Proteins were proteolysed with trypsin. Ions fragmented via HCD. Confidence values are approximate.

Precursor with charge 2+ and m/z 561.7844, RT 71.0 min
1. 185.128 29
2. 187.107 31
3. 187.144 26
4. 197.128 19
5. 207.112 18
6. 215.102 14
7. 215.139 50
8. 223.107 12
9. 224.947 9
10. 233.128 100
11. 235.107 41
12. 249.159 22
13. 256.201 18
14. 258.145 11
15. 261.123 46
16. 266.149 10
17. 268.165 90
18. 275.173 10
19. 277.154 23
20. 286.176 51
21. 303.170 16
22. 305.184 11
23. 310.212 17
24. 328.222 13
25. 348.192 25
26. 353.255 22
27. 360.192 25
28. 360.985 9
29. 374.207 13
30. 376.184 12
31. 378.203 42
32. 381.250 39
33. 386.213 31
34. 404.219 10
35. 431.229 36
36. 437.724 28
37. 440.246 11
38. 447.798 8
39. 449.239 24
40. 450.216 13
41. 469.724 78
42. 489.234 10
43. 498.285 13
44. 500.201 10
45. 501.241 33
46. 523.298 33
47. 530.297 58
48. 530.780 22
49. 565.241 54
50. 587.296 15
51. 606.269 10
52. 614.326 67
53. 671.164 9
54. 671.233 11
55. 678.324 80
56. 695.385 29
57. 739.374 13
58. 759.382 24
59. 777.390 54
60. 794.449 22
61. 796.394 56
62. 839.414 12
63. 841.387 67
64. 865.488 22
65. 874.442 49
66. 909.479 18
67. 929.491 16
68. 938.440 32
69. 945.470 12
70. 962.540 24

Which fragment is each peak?
y3 at 450.216, y4 at 565.241, y5 at 678.324, y6 at 841.387, y7 at 938.440, y7^2 at 469.724, b2 at 185.128, y3-CH4SO at 386.213, y4-CH4SO at 501.241, y5-CH4SO at 614.326, y6-CH4SO at 777.390, y7-CH4SO at 874.442, y7-CH4SO^2 at 437.724

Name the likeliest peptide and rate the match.
  IAPYIDQM(+15.99)R (almost certain)

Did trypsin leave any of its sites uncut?
None.